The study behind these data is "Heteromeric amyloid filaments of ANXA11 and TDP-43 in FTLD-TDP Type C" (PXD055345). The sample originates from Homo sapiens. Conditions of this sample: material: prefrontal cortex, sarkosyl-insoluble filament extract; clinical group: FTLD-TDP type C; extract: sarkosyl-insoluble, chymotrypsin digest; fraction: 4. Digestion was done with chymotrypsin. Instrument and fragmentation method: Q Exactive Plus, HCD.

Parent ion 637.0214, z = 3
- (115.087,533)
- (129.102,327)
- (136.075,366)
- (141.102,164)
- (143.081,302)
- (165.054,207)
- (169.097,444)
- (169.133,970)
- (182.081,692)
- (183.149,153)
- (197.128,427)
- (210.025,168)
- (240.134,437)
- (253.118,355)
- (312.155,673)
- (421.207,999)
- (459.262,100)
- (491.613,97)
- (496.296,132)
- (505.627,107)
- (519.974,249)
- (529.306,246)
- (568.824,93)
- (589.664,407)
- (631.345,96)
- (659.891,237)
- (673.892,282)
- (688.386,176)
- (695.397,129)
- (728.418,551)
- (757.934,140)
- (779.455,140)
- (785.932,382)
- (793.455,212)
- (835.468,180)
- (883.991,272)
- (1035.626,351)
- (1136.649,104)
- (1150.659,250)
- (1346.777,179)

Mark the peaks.
ion	m/z
y1	182.081
y2	253.118
y4	421.207
y6	631.345
y13(2+)	728.418
y14(2+)	785.932
y15(2+)	835.468
y16(2+)	883.991
y16(3+)	589.664
b2	143.081
b3	240.134
b11	1150.659
b13(2+)	688.386
b15(2+)	793.455
a2	115.087
int(AP-CO)	141.102
int(AP)	169.097
int(PV-CO)	169.133
int(PV)	197.128
int(PVD)	312.155
Y immonium	136.075

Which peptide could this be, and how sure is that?
- AAPVDPTLRTKQPIPAAY [almost certain, 99%]